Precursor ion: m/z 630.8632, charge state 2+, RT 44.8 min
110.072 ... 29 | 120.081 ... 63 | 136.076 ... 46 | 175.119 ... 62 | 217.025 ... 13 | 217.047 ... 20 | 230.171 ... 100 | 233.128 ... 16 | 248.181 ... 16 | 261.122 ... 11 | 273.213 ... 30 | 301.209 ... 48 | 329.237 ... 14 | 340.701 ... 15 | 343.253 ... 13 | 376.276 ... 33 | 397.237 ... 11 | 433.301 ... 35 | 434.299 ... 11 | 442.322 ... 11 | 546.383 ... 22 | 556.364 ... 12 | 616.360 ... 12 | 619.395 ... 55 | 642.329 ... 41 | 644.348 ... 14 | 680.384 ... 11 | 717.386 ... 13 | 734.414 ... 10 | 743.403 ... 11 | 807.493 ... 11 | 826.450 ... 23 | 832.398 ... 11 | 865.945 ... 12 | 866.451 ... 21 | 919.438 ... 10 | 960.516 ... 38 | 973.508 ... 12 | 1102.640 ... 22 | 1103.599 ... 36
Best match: (+229.16)-APEDLAFLR (99%)
Modified residues: a TMT 6/10/11-plex tag on the N-terminus
Elemental formula: C55[13C]4H94N13[15N]O16
Monoisotopic mass: 1259.7077 Da
Source protein: Mannosyl-oligosaccharide glucosidase (Mogs, O88941)
Residues: 524-532
Taxon: Rattus norvegicus
Annotated peaks:
110.072 ... 29 unassigned | 120.081 ... 63 imm. F | 136.076 ... 46 unassigned | 175.119 ... 62 y_1 | 217.025 ... 13 unassigned | 217.047 ... 20 unassigned | 230.171 ... 100 cleaved tag | 233.128 ... 16 unassigned | 248.181 ... 16 unassigned | 261.122 ... 11 unassigned | 273.213 ... 30 a_1 | 301.209 ... 48 b_1 | 329.237 ... 14 unassigned | 340.701 ... 15 unassigned | 343.253 ... 13 unassigned | 376.276 ... 33 unassigned | 397.237 ... 11 unassigned | 433.301 ... 35 unassigned | 434.299 ... 11 unassigned | 442.322 ... 11 unassigned | 546.383 ... 22 unassigned | 556.364 ... 12 unassigned | 616.360 ... 12 unassigned | 619.395 ... 55 y_5 | 642.329 ... 41 b_4 | 644.348 ... 14 unassigned | 680.384 ... 11 unassigned | 717.386 ... 13 y_6-NH3 | 734.414 ... 10 y_6 | 743.403 ... 11 unassigned | 807.493 ... 11 unassigned | 826.450 ... 23 b_6 | 832.398 ... 11 unassigned | 865.945 ... 12 unassigned | 866.451 ... 21 unassigned | 919.438 ... 10 unassigned | 960.516 ... 38 y_8 | 973.508 ... 12 b_7 | 1102.640 ... 22 unassigned | 1103.599 ... 36 unassigned

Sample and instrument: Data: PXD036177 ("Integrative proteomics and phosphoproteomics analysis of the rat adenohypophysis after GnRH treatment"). Origin (species): Rattus norvegicus. Sample details: material: adenohypophysis; multiplexed conditions: negative control and GnRH (gonadorelin) treated. Proteolytic enzyme: trypsin. MS2 spectra: HCD, acquired on Q Exactive HF.